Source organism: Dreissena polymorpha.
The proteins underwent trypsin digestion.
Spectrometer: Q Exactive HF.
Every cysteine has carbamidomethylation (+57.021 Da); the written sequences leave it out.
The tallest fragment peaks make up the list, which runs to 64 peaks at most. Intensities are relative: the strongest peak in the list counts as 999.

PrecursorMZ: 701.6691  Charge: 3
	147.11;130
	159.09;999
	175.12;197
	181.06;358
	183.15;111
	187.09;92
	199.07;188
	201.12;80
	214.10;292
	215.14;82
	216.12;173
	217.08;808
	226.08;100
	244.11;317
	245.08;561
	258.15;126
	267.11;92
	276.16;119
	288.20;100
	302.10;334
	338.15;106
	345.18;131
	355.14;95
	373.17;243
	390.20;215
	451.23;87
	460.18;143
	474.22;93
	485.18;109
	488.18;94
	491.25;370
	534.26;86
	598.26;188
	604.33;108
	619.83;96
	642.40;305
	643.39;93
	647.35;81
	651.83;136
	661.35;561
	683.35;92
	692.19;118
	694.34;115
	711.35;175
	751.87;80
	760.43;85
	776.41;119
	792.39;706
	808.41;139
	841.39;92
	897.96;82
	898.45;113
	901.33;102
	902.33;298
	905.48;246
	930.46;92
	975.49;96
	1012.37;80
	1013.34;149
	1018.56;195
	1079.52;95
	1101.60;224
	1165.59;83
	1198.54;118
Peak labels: y1 (147.11), immonium W (159.09), y3-NH3++ (187.09), internal LT (215.14), a2 (217.08), internal GW (244.11), b2 (245.08), y2-H2O (258.15), internal EH (267.11), y2 (276.16), b3 (302.10), internal AEH (338.15), y3-NH3 (373.17), y3 (390.20), internal LAEH (451.23), a4 (460.18), y4-NH3 (474.22), internal AEHM(+15.99) (485.18), b4 (488.18), y4 (491.25), y5 (604.33), y11++ (651.83), y6 (661.35), y13++ (751.87), y14-CH4SO++ (776.41), y7 (792.39), y14++ (808.41), y8 (905.48), y9 (1018.56), y10-CH4SO (1101.60), y10 (1165.59)
Best candidate: DEGWLAEHM(+15.99)LIMGLTNEK
Match probability: 99%
Modified residues: oxidation on M9 | Calculated mass: 2101.9813 Da | Error: +2.0 ppm | Matched intensity: 63% | Cleavages seen: 15 of 17 | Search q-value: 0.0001 | Protein match: phosphoenolpyruvate carboxykinase (GTP) (DPMN_174514, A0A9D4E6I1) | Position in protein: 277-294 | Residues whose order the peaks leave open: D1-E2, A6-E7